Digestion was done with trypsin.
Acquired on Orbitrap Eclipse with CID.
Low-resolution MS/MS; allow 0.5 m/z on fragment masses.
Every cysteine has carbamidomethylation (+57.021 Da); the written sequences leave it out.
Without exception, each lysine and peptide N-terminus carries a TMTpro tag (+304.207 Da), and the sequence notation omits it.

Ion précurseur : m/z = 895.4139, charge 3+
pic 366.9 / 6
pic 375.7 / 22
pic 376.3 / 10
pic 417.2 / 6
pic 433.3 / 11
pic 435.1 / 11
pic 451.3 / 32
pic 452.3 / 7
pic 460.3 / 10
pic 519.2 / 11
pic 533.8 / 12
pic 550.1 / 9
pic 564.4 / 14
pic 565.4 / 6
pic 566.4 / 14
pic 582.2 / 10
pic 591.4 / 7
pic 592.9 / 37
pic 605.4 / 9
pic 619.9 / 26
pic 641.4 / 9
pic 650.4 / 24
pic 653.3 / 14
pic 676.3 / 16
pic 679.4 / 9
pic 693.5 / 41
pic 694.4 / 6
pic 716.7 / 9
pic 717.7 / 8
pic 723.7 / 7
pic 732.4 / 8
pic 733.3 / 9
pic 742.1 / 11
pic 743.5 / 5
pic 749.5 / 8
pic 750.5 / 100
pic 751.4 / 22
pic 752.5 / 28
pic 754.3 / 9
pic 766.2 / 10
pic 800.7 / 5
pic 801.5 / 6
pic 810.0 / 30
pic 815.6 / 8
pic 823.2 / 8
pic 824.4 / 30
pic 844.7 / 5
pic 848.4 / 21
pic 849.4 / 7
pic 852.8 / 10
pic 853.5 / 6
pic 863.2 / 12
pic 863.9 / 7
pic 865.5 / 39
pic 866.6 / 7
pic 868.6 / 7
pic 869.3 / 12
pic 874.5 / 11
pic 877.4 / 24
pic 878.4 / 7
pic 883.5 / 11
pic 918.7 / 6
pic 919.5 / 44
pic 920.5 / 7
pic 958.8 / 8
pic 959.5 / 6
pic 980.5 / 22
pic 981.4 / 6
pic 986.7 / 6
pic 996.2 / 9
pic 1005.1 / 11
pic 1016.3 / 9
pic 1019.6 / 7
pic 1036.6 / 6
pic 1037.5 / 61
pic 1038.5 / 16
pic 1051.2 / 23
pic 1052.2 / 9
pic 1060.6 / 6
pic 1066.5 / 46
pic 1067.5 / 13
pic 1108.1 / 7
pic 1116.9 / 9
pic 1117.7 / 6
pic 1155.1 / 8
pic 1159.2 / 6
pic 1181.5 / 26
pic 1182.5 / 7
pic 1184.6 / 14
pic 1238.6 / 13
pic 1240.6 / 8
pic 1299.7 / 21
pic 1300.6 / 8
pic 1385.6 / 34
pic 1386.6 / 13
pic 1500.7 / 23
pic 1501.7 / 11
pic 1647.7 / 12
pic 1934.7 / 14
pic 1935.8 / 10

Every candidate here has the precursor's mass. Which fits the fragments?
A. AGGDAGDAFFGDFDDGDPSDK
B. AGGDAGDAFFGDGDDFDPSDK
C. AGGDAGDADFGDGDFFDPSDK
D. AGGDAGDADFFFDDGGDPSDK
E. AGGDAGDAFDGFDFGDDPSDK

E, AGGDAGDAFDGFDFGDDPSDK.

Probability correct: 99%
Ion assignments: 750.5 = y4+, 1037.5 = y7+, 1066.5 = b9+, 919.5 = b8+, 693.5 = b12++, 865.5 = y5+, 592.9 = y8++, 1385.6 = b12+, 451.3 = y1+, 810.0 = y12++, 824.4 = b14++, 752.5 = y11++, 619.9 = b11++, 1181.5 = b10+, 650.4 = y9++, 1500.7 = b13+, 980.5 = y6+, 751.4 = y4+ 13C, 375.7 = y4++, 848.4 = b7+, 1299.7 = y9+, 1038.5 = y7+ 13C, 676.3 = b5+, 566.4 = y2+, 1184.6 = y8+, 1934.7 = b17+, 653.3 = y3+, 1386.6 = b12+ 13C, 1067.5 = b9+ 13C, 1238.6 = b11+, 1647.7 = b14+, 883.5 = y13++, 519.2 = y7++, 1005.1 = y16++, 742.1 = b13-H2O++, 1501.7 = b13+ 13C, 874.5 = y13-H2O++, 1935.8 = b17+ 13C, 460.3 = b8++, 376.3 = b1+, 852.8 = b15++, 605.4 = b4+, 996.2 = y16-H2O++, 1016.3 = b18++, 733.3 = b6+, 1300.6 = y9+ 13C, 815.6 = b14-H2O++, 732.4 = y4-H2O+, 1155.1 = y20++, 1019.6 = y7-H2O+, 1182.5 = b10+ 13C, 866.6 = y5+ 13C, 452.3 = y1+ 13C, 591.4 = b10++, 920.5 = b8+ 13C, 849.4 = b7+ 13C, 981.4 = y6+ 13C, 743.5 = y11-H2O++